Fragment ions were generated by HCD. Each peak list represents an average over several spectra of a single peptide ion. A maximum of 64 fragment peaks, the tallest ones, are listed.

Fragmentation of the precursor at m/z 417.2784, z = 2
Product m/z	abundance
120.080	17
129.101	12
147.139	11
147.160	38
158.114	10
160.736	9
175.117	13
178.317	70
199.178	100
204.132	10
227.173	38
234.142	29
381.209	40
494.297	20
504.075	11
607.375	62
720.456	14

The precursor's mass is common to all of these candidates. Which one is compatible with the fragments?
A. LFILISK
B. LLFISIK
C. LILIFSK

Answer: C

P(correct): 99%
Matched peaks: y2 (234.142), y3 (381.209), y4 (494.297), y5 (607.375), y6 (720.456), b2 (227.173), y1-H2O (129.101), a2 (199.178), immonium F (120.080)